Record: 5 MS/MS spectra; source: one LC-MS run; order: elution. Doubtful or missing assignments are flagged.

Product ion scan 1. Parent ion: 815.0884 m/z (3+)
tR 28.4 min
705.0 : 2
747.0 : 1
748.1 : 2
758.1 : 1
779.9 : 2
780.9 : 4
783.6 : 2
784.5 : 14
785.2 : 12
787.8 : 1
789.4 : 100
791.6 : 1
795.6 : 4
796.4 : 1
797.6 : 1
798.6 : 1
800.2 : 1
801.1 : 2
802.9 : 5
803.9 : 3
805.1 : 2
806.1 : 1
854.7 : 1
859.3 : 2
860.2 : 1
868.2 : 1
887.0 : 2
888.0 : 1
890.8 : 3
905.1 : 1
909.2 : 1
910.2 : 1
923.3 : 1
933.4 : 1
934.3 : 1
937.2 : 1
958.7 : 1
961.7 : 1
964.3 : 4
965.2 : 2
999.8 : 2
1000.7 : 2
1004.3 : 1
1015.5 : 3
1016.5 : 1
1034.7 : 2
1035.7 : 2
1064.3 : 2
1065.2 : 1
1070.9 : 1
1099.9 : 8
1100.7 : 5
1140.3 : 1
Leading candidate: IMAEAFDVAC(+57.02)SGRPGPVLVDIPK as its M+1 isotope
Match probability: 75%
Alternative assignments: none
Measured neutral mass: 2442.243 Da (M+1 peak)
Labelled peaks:
705.0 : 2 "b13++"
747.0 : 1 "?"
748.1 : 2 "?"
758.1 : 1 "?"
779.9 : 2 "?"
780.9 : 4 "?"
783.6 : 2 "?"
784.5 : 14 "?"
785.2 : 12 "?"
787.8 : 1 "?"
789.4 : 100 "?"
791.6 : 1 "?"
795.6 : 4 "?"
796.4 : 1 "?"
797.6 : 1 "?"
798.6 : 1 "?"
800.2 : 1 "?"
801.1 : 2 "?"
802.9 : 5 "?"
803.9 : 3 "?"
805.1 : 2 "?"
806.1 : 1 "?"
854.7 : 1 "?"
859.3 : 2 "?"
860.2 : 1 "?"
868.2 : 1 "?"
887.0 : 2 "?"
888.0 : 1 "?"
890.8 : 3 "y17++"
905.1 : 1 "?"
909.2 : 1 "?"
910.2 : 1 "?"
923.3 : 1 "?"
933.4 : 1 "?"
934.3 : 1 "?"
937.2 : 1 "?"
958.7 : 1 "?"
961.7 : 1 "?"
964.3 : 4 "y18++"
965.2 : 2 "?"
999.8 : 2 "y19++"
1000.7 : 2 "?"
1004.3 : 1 "?"
1015.5 : 3 "?"
1016.5 : 1 "?"
1034.7 : 2 "?"
1035.7 : 2 "?"
1064.3 : 2 "?"
1065.2 : 1 "?"
1070.9 : 1 "?"
1099.9 : 8 "?"
1100.7 : 5 "?"
1140.3 : 1 "?"

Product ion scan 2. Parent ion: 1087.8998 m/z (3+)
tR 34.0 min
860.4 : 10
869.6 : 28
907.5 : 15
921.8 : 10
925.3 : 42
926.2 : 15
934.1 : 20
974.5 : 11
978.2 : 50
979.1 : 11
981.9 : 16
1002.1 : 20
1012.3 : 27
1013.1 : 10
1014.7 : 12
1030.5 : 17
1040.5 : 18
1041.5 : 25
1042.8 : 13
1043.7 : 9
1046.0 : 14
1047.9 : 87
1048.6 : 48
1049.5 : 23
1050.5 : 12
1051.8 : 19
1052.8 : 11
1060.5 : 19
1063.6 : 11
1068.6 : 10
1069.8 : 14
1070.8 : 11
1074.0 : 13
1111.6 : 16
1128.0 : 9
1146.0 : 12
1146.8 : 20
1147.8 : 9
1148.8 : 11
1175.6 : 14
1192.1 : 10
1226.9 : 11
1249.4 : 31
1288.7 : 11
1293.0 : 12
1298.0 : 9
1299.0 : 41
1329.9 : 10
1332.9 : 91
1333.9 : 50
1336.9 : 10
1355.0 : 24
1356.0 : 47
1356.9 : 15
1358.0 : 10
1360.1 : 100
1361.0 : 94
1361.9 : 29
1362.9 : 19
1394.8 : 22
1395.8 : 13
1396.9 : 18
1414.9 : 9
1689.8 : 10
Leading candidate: LLLEKPDMLLLDEPTNHLDAESVAWLER as its M+1 isotope
Match probability: 85%
Alternative assignments: none
PTMs: none | Chemical formula: C146H234N36O46S | Bond coverage: 11 of 27 | Measured neutral mass: 3260.678 Da (M+1 peak)
Labelled peaks:
860.4 : 10 "y7+"
869.6 : 28 "y15++"
907.5 : 15 "?"
921.8 : 10 "?"
925.3 : 42 "?"
926.2 : 15 "?"
934.1 : 20 "y16++"
974.5 : 11 "?"
978.2 : 50 "b17-H2O++"
979.1 : 11 "?"
981.9 : 16 "?"
1002.1 : 20 "?"
1012.3 : 27 "?"
1013.1 : 10 "?"
1014.7 : 12 "?"
1030.5 : 17 "?"
1040.5 : 18 "?"
1041.5 : 25 "?"
1042.8 : 13 "?"
1043.7 : 9 "?"
1046.0 : 14 "?"
1047.9 : 87 "y18++"
1048.6 : 48 "?"
1049.5 : 23 "?"
1050.5 : 12 "?"
1051.8 : 19 "?"
1052.8 : 11 "?"
1060.5 : 19 "y9+"
1063.6 : 11 "?"
1068.6 : 10 "?"
1069.8 : 14 "?"
1070.8 : 11 "?"
1074.0 : 13 "?"
1111.6 : 16 "?"
1128.0 : 9 "?"
1146.0 : 12 "?"
1146.8 : 20 "?"
1147.8 : 9 "?"
1148.8 : 11 "?"
1175.6 : 14 "y10+"
1192.1 : 10 "?"
1226.9 : 11 "y21++"
1249.4 : 31 "?"
1288.7 : 11 "y11+"
1293.0 : 12 "?"
1298.0 : 9 "?"
1299.0 : 41 "?"
1329.9 : 10 "b24++"
1332.9 : 91 "y23++"
1333.9 : 50 "?"
1336.9 : 10 "?"
1355.0 : 24 "?"
1356.0 : 47 "?"
1356.9 : 15 "?"
1358.0 : 10 "?"
1360.1 : 100 "?"
1361.0 : 94 "?"
1361.9 : 29 "?"
1362.9 : 19 "?"
1394.8 : 22 "b12+"
1395.8 : 13 "b12+ isotope"
1396.9 : 18 "y24++"
1414.9 : 9 "?"
1689.8 : 10 "?"

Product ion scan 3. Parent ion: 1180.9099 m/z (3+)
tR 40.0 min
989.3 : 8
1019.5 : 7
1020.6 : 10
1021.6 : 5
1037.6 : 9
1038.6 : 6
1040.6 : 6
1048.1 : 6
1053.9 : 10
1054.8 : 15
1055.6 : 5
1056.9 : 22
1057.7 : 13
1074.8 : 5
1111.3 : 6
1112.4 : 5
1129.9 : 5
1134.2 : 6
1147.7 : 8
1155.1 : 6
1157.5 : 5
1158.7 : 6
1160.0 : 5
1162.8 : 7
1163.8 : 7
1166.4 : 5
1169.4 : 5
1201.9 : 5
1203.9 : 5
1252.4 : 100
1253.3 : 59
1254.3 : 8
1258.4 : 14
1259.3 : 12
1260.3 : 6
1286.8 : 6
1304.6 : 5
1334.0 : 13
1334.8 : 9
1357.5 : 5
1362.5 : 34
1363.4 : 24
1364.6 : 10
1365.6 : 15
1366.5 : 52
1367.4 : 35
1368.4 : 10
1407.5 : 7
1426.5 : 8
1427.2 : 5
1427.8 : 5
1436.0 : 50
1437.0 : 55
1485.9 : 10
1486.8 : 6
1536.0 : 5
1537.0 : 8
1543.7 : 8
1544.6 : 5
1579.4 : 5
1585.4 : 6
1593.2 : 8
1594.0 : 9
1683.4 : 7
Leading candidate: AQGVNTVFGYPGGAIMPVYDALYDGGVEHLLC(+57.02)R as its M+1 isotope
Match probability: 85%
Alternative assignments: none
PTMs: carbamidomethylation on C32 | Chemical formula: C159H239N41O47S2 | Bond coverage: 8 of 32 | Measured neutral mass: 3539.708 Da (M+1 peak)
Labelled peaks:
989.3 : 8 "?"
1019.5 : 7 "?"
1020.6 : 10 "b10-NH3+"
1021.6 : 5 "b10-NH3+ isotope"
1037.6 : 9 "b10+"
1038.6 : 6 "b10+ isotope"
1040.6 : 6 "y9+"
1048.1 : 6 "?"
1053.9 : 10 "?"
1054.8 : 15 "y18++"
1055.6 : 5 "?"
1056.9 : 22 "?"
1057.7 : 13 "?"
1074.8 : 5 "?"
1111.3 : 6 "?"
1112.4 : 5 "?"
1129.9 : 5 "?"
1134.2 : 6 "?"
1147.7 : 8 "?"
1155.1 : 6 "?"
1157.5 : 5 "?"
1158.7 : 6 "?"
1160.0 : 5 "?"
1162.8 : 7 "?"
1163.8 : 7 "?"
1166.4 : 5 "?"
1169.4 : 5 "?"
1201.9 : 5 "?"
1203.9 : 5 "?"
1252.4 : 100 "y23++"
1253.3 : 59 "?"
1254.3 : 8 "?"
1258.4 : 14 "?"
1259.3 : 12 "?"
1260.3 : 6 "?"
1286.8 : 6 "?"
1304.6 : 5 "?"
1334.0 : 13 "y24++"
1334.8 : 9 "?"
1357.5 : 5 "?"
1362.5 : 34 "y25++"
1363.4 : 24 "?"
1364.6 : 10 "?"
1365.6 : 15 "?"
1366.5 : 52 "?"
1367.4 : 35 "?"
1368.4 : 10 "?"
1407.5 : 7 "?"
1426.5 : 8 "?"
1427.2 : 5 "?"
1427.8 : 5 "?"
1436.0 : 50 "y26++"
1437.0 : 55 "?"
1485.9 : 10 "?"
1486.8 : 6 "?"
1536.0 : 5 "?"
1537.0 : 8 "?"
1543.7 : 8 "?"
1544.6 : 5 "?"
1579.4 : 5 "?"
1585.4 : 6 "?"
1593.2 : 8 "y29++"
1594.0 : 9 "?"
1683.4 : 7 "b32++"

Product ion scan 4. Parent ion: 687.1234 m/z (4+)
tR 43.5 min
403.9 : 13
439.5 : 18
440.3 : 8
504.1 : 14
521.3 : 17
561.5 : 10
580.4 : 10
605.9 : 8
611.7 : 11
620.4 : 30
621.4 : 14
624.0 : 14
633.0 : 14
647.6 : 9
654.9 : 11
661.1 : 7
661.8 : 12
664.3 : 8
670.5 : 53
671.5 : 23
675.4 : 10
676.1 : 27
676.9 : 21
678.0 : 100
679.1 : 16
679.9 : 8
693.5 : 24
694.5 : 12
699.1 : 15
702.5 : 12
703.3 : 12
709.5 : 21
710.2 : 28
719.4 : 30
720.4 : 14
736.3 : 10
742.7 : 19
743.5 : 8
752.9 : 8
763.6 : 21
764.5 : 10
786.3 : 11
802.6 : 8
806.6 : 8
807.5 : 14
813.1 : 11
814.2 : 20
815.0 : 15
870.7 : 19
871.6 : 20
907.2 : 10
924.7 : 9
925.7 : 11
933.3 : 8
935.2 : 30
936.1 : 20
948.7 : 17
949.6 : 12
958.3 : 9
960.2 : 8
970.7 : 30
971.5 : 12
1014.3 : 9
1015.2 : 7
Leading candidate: AGKPLLIIAEDVEGEALATLVVNTMR, carrying a sodium ion in place of a proton (+21.982 Da) at an undetermined site
Match probability: 90%
Alternative assignments: none
Measured neutral mass: 2744.464 Da
Labelled peaks:
403.9 : 13 "b8++"
439.5 : 18 "?"
440.3 : 8 "?"
504.1 : 14 "?"
521.3 : 17 "y4+"
561.5 : 10 "b11++"
580.4 : 10 "b6+"
605.9 : 8 "?"
611.7 : 11 "?"
620.4 : 30 "y5+"
621.4 : 14 "y5+ isotope"
624.0 : 14 "?"
633.0 : 14 "?"
647.6 : 9 "?"
654.9 : 11 "?"
661.1 : 7 "?"
661.8 : 12 "?"
664.3 : 8 "?"
670.5 : 53 "y12++"
671.5 : 23 "?"
675.4 : 10 "b13++ or b7-H2O+"
676.1 : 27 "?"
676.9 : 21 "?"
678.0 : 100 "?"
679.1 : 16 "?"
679.9 : 8 "?"
693.5 : 24 "b7+"
694.5 : 12 "b7+ isotope"
699.1 : 15 "y13++"
702.5 : 12 "?"
703.3 : 12 "?"
709.5 : 21 "?"
710.2 : 28 "?"
719.4 : 30 "y6+"
720.4 : 14 "y6+ isotope"
736.3 : 10 "?"
742.7 : 19 "?"
743.5 : 8 "?"
752.9 : 8 "?"
763.6 : 21 "y14++"
764.5 : 10 "?"
786.3 : 11 "?"
802.6 : 8 "?"
806.6 : 8 "b8+"
807.5 : 14 "?"
813.1 : 11 "y15++"
814.2 : 20 "?"
815.0 : 15 "?"
870.7 : 19 "y16++"
871.6 : 20 "b17++"
907.2 : 10 "b18++"
924.7 : 9 "?"
925.7 : 11 "?"
933.3 : 8 "y8+"
935.2 : 30 "y17++"
936.1 : 20 "?"
948.7 : 17 "?"
949.6 : 12 "?"
958.3 : 9 "?"
960.2 : 8 "?"
970.7 : 30 "y18++"
971.5 : 12 "?"
1014.3 : 9 "b20++"
1015.2 : 7 "?"

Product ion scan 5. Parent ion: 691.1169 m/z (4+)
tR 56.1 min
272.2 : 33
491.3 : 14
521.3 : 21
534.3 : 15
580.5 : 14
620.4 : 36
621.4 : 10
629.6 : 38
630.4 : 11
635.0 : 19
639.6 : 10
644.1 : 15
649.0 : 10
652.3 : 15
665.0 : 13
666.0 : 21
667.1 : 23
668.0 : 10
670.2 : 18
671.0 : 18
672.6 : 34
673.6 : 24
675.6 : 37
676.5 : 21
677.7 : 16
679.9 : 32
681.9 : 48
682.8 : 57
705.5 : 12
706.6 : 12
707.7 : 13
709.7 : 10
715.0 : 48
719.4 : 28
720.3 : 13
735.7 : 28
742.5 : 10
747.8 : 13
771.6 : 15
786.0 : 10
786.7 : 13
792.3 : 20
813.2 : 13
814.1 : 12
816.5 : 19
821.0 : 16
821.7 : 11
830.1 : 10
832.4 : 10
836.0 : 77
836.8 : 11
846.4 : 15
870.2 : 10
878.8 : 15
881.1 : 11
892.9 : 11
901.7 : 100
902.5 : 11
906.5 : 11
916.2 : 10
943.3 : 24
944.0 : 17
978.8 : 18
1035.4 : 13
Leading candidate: AGKPLLIIAEDVEGEALATLVVNTMR and a calcium ion in place of two protons (+37.947 Da), position not fixed by the fragments
Match probability: 40%
Alternative assignments: none
Measured neutral mass: 2760.438 Da
Labelled peaks:
272.2 : 33 "?"
491.3 : 14 "?"
521.3 : 21 "y4+"
534.3 : 15 "?"
580.5 : 14 "b6+"
620.4 : 36 "y5+"
621.4 : 10 "y5+ isotope"
629.6 : 38 "?"
630.4 : 11 "?"
635.0 : 19 "?"
639.6 : 10 "?"
644.1 : 15 "?"
649.0 : 10 "?"
652.3 : 15 "?"
665.0 : 13 "?"
666.0 : 21 "?"
667.1 : 23 "?"
668.0 : 10 "?"
670.2 : 18 "?"
671.0 : 18 "?"
672.6 : 34 "?"
673.6 : 24 "?"
675.6 : 37 "b13++"
676.5 : 21 "?"
677.7 : 16 "?"
679.9 : 32 "?"
681.9 : 48 "?"
682.8 : 57 "?"
705.5 : 12 "?"
706.6 : 12 "?"
707.7 : 13 "?"
709.7 : 10 "?"
715.0 : 48 "?"
719.4 : 28 "y6+"
720.3 : 13 "y6+ isotope"
735.7 : 28 "?"
742.5 : 10 "?"
747.8 : 13 "?"
771.6 : 15 "y14++"
786.0 : 10 "?"
786.7 : 13 "?"
792.3 : 20 "?"
813.2 : 13 "?"
814.1 : 12 "?"
816.5 : 19 "?"
821.0 : 16 "y15++"
821.7 : 11 "?"
830.1 : 10 "?"
832.4 : 10 "y7+"
836.0 : 77 "?"
836.8 : 11 "?"
846.4 : 15 "?"
870.2 : 10 "?"
878.8 : 15 "y16++ or y24+++"
881.1 : 11 "?"
892.9 : 11 "?"
901.7 : 100 "?"
902.5 : 11 "?"
906.5 : 11 "?"
916.2 : 10 "?"
943.3 : 24 "y17++"
944.0 : 17 "?"
978.8 : 18 "?"
1035.4 : 13 "y19++"

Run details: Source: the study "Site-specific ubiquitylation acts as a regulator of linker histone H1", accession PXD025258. The study makes linker histone H1.2 carrying ubiquitin at defined lysines (K17, K64, K206) by click chemistry. It maps the ubiquitin-dependent interactome in HEK 293T lysate by affinity purification-MS and checks the products by intact-mass and peptide MS. The one deposited run is an intact-mass measurement on a micrOTOF II. enzyme=trypsin. The fragments were produced by CID. Low-resolution MS/MS; allow 0.5 m/z on fragment masses.